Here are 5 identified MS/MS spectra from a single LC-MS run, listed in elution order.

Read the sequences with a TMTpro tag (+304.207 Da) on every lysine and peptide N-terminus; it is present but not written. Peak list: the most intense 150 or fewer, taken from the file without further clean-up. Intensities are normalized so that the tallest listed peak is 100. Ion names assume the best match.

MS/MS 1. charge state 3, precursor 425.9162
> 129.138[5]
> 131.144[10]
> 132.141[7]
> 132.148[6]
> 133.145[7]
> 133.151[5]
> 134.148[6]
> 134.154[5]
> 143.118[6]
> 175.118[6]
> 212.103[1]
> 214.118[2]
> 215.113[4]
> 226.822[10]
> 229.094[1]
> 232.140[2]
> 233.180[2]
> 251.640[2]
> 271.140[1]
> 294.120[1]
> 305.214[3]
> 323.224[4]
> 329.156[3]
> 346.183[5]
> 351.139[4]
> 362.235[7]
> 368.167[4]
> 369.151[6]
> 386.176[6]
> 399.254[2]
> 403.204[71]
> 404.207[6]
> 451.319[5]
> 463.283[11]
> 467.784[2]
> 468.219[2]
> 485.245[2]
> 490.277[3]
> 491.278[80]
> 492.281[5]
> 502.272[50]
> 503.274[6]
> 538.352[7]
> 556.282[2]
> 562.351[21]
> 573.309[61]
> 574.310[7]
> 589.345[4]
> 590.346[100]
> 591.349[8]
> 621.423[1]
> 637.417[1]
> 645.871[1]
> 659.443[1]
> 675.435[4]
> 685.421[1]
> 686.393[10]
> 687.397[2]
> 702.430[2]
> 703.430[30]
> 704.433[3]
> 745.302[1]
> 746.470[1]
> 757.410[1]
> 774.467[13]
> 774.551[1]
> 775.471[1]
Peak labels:
b3	590.346
b2	491.278
y4	403.204
y6	573.309
y5	502.272
b4	703.430
a3	562.351
b5	774.467
a2	463.283
y7	686.393
tag reporter	131.144
b3 13C	591.349
y6 13C	574.310
tag reporter	133.145
b1	362.235
tag reporter	132.141
tag reporter	134.148
y1	175.118
tag reporter	132.148
y4 13C	404.207
y4-17	386.176
y5 13C	503.274
tag reporter	133.151
y3	346.183
b2 13C	492.281
tag reporter	129.138
tag reporter	134.154
y2-17	215.113
a4	675.435
y3-17	329.156
b4 13C	704.433
tag ion	305.214
y6-17	556.282
y5-17	485.245
y2	232.140
y5(2+)	251.640
y7 13C	687.397
int GNG	229.094
int VGN	271.140
b5 13C	775.471
a5	746.470
b4-18	685.421
Sequence: GEVLAVGNGR
Match confidence: 99%
Mass error: +0.0 ppm
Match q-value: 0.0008
Observed mass: 1274.727 Da

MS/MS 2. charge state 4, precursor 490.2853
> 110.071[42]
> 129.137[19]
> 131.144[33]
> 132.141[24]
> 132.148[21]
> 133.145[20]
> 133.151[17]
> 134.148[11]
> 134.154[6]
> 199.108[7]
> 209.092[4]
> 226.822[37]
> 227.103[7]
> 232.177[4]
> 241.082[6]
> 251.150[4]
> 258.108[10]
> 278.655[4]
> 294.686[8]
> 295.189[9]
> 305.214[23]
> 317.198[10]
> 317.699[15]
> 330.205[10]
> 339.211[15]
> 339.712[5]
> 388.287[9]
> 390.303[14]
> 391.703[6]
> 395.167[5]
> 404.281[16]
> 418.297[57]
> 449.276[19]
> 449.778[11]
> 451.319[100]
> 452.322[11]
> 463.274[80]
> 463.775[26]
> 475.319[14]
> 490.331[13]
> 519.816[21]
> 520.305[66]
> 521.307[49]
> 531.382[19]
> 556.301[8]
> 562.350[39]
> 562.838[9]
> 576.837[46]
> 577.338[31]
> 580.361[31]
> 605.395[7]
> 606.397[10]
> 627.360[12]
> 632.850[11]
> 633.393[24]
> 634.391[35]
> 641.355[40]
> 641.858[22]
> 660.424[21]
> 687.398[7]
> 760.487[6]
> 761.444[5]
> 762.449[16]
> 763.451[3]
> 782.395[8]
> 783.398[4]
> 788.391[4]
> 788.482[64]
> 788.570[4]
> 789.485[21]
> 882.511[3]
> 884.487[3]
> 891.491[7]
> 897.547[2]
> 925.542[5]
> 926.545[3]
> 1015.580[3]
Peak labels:
y1	451.319
b5(2+)	463.274
b4	788.482
b1	418.297
b7(2+)	576.837
immonium H	110.071
b8(2+)	641.355
y2-18	562.350
tag reporter	131.144
y2	580.361
b7(2+) 13C	577.338
b5(2+) 13C	463.775
tag reporter	132.141
tag ion	305.214
b8(2+) 13C	641.858
b4 13C	789.485
tag reporter	132.148
b6(2+)	519.816
b3	660.424
tag reporter	133.145
tag reporter	129.137
b2	531.382
tag reporter	133.151
y3(2+)	339.211
a1	390.303
y1 13C	452.322
b8-17(2+)	632.850
tag reporter	134.148
y3-18(2+)	330.205
int EQ	258.108
int EP	227.103
int EP-28	199.108
tag reporter	134.154
a4	760.487
y3(2+) 13C	339.712
int EQH	395.167
b5	925.542
int EP-18	209.092
int HI	251.150
b5 13C	926.545
y6-18	1015.580
a5	897.547
Sequence: IIEQHINEPEK
Match confidence: 99%
Mass error: -0.4 ppm
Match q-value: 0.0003
Observed mass: 1957.112 Da

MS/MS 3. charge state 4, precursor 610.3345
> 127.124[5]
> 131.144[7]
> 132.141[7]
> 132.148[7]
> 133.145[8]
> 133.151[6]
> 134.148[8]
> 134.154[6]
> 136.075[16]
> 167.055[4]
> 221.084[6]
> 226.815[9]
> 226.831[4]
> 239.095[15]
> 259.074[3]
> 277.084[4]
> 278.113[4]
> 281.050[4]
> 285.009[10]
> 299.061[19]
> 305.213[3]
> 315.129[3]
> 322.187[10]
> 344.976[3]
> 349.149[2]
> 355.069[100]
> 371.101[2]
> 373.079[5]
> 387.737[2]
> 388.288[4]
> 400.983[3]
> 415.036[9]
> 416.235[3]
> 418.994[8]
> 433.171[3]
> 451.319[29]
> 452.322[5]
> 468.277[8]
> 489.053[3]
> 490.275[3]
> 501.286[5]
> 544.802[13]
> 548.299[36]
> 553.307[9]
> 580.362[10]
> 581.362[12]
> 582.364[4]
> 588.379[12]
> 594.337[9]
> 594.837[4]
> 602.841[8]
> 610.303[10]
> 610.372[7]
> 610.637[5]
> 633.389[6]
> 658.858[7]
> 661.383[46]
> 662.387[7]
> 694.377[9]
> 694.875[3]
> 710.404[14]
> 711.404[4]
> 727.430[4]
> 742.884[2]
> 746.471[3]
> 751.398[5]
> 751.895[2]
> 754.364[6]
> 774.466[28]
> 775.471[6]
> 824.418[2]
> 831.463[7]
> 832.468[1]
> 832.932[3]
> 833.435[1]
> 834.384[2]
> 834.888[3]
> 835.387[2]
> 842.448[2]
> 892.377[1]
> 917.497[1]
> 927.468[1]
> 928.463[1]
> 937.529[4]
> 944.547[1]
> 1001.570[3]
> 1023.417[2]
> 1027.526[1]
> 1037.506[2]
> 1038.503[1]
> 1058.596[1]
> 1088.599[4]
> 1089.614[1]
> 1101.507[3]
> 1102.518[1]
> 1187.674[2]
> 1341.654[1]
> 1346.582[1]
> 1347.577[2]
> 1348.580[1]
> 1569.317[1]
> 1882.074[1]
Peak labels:
b4	661.383
b3	548.299
y1	451.319
b5	774.466
immonium Y	136.075
y7(2+)	544.802
y2	588.379
y10(2+)	694.377
y8(2+)	594.337
tag reporter	133.145
tag reporter	134.148
tag reporter	132.148
y9(2+)	658.858
tag reporter	131.144
b4 13C	662.387
y4	831.463
tag reporter	132.141
tag reporter	134.154
tag reporter	133.151
b5 13C	775.471
a4	633.389
y11(2+)	751.398
y6(2+)	501.286
tag reporter	127.124
y1 13C	452.322
int YN	278.113
y7	1088.599
y8(2+) 13C	594.837
b6	937.529
tag ion	305.213
int NAE	315.129
y10(2+) 13C	694.875
y4(2+)	416.235
a5	746.471
y6	1001.570
y12(2+)	832.932
y11-17(2+)	742.884
y11(2+) 13C	751.895
y12-17(2+)	824.418
int YNA	349.149
y8	1187.674
y12(2+) 13C	833.435
y4 13C	832.468
y5	944.547
Sequence: GGEIIYNAEVSGLNEHK
Match confidence: 99%
Mass error: -0.4 ppm
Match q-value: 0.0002
Observed mass: 2437.309 Da

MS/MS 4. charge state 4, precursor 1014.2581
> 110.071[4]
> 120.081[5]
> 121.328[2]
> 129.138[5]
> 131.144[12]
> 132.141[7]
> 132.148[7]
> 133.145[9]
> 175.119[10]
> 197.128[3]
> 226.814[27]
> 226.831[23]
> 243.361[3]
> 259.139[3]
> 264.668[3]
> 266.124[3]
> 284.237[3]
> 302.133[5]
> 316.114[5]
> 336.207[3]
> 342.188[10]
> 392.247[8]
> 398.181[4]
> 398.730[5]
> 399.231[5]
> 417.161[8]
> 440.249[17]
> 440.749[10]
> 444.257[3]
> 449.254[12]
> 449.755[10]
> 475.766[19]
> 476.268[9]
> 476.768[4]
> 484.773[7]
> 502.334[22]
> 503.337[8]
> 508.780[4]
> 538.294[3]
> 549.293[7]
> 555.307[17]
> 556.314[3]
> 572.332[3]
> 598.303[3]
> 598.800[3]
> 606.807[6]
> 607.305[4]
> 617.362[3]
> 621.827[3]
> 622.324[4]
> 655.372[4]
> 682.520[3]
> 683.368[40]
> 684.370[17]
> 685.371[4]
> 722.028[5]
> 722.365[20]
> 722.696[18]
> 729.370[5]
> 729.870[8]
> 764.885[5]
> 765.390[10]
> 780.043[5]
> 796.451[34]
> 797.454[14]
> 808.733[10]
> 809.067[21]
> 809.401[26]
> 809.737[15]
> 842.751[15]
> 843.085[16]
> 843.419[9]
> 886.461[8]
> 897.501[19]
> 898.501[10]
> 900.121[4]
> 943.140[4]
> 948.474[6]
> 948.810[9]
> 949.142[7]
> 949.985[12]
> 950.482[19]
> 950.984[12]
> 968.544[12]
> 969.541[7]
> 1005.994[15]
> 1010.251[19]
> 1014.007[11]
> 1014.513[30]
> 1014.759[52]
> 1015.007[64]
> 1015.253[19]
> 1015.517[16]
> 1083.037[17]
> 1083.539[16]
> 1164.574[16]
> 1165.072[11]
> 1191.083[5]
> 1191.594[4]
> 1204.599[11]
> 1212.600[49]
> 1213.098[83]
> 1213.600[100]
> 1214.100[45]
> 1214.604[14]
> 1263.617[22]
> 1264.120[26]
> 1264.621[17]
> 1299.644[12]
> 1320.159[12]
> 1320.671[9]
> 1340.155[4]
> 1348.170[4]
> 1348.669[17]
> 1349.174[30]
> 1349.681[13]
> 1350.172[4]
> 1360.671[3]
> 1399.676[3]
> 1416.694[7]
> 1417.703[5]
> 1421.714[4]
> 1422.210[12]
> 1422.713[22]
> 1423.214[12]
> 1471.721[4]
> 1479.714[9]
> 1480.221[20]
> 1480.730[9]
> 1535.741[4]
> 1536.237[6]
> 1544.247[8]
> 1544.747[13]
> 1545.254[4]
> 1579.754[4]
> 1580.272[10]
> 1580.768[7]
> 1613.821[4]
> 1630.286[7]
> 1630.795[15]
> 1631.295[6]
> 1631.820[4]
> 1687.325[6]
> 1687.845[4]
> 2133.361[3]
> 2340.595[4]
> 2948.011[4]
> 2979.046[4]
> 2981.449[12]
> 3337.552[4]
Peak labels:
b8	1212.600
b3	683.368
b4	796.451
b19(2+) 13C	1264.120
y21(3+) 13C2	809.401
y25(2+) 13C2	1422.713
y4	502.334
b19(2+)	1263.617
y21(3+) 13C	809.067
b5	897.501
y17(2+) 13C	950.482
b3 13C	684.370
b19(2+) 13C2	1264.621
b2	555.307
y21(3+) 13C3	809.737
b15-17(2+)	1005.994
b4 13C	797.454
b6	968.544
y17(2+) 13C2	950.984
y17(2+)	949.985
tag reporter	131.144
y25(2+) 13C	1422.210
y25(2+) 13C3	1423.214
y21(3+)	808.733
b5 13C	898.501
y1	175.119
y14(2+) 13C	765.390
tag reporter	133.145
y13(2+) 13C	729.870
y4 13C	503.337
b1	392.247
int TAED	417.161
tag reporter	132.148
b6 13C	969.541
b10	1416.694
tag reporter	132.141
immonium F	120.081
y13(2+)	729.370
y14(2+)	764.885
b10 13C	1417.703
tag reporter	129.138
y19(3+)	722.028
int TAE	302.133
int AED	316.114
y10(2+) 13C	622.324
y8(2+)	508.780
y24(2+)	1348.170
int PYH	398.181
immonium H	110.071
b3 13C2	685.371
y25(2+)	1421.714
a3	655.372
y7(2+)	444.257
y2-17	259.139
y10(2+)	621.827
b10-17	1399.676
b2 13C	556.314
y5	617.362
Sequence: SYQLTAEDFGLTPYHQEQLAGGTPEENRDILTR
Match confidence: 99%
Mass error: -0.2 ppm
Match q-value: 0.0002
Observed mass: 4053.003 Da

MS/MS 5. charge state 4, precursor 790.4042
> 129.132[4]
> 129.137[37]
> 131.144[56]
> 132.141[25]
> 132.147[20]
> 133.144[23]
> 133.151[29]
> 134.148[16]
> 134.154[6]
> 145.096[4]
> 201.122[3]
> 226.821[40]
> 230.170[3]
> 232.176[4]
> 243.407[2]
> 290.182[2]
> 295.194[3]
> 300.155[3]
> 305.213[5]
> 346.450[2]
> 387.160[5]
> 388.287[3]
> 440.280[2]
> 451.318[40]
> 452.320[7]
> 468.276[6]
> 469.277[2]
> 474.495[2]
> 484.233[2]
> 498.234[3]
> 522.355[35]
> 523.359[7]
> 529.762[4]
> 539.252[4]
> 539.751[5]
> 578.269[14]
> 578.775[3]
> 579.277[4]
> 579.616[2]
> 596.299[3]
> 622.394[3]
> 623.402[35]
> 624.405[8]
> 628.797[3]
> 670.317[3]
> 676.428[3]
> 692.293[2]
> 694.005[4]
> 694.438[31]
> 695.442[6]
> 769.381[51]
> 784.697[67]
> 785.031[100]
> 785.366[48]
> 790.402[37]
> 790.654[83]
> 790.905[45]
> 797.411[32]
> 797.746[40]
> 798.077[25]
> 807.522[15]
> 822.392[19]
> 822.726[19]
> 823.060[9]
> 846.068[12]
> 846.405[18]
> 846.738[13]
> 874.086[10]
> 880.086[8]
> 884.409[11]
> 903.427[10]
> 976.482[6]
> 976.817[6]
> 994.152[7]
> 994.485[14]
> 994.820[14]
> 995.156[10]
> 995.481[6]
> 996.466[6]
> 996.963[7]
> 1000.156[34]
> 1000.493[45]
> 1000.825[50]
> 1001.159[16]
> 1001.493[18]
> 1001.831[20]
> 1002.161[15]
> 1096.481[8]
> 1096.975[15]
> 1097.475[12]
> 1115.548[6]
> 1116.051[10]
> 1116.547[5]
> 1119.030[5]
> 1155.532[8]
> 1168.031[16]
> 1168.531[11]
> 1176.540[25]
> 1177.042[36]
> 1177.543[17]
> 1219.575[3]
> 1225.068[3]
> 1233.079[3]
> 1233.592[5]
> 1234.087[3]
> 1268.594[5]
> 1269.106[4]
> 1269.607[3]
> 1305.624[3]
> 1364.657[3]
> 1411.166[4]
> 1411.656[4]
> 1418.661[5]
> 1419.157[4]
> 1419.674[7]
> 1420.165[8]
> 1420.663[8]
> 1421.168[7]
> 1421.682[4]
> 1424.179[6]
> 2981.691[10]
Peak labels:
b16(3+) 13C	785.031
precursor(4+) 13C	790.654
b16(3+)	784.697
tag reporter	131.144
b3	769.381
b16(3+) 13C2	785.366
precursor(4+) 13C2	790.905
y18(3+) 13C	797.746
y1	451.318
tag reporter	129.137
precursor(4+)	790.402
b16(2+) 13C	1177.042
y2	522.355
y3	623.402
y18(3+)	797.411
y4	694.438
tag reporter	133.151
b16(2+)	1176.540
y18(3+) 13C2	798.077
tag reporter	132.141
tag reporter	133.144
tag reporter	132.147
b17(3+)	822.392
b17(3+) 13C	822.726
b18(3+) 13C	846.405
b16(2+) 13C2	1177.543
tag reporter	134.148
b16-17(2+)	1168.031
y5	807.522
b6(2+)	578.269
b18(3+) 13C2	846.738
b18(3+)	846.068
b4	884.409
b16-17(2+) 13C	1168.531
b20(3+)	903.427
b17(3+) 13C2	823.060
b6	1155.532
y3 13C	624.405
y1 13C	452.320
y2 13C	523.359
b13-17(2+) 13C	996.963
b13-17(2+)	996.466
y4 13C	695.442
tag reporter	134.154
b1	468.276
b18(2+)	1268.594
tag ion	305.213
int DDR	387.160
b15(2+)	1119.030
b18(2+) 13C	1269.106
tag reporter	129.132
b18(2+) 13C2	1269.607
b17(2+)	1233.079
b13(3+)	670.317
y4-18	676.428
b7(2+)	628.797
b6(2+) 13C	578.775
int DIA	300.155
a1	440.280
b1 13C	469.277
Sequence: YWDDRDTPRPESWVEDIATAK
Match confidence: 99%
Mass error: -2.8 ppm
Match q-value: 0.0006
Observed mass: 3157.588 Da

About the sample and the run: Enzyme: trypsin. Acquired on Orbitrap Fusion Lumos.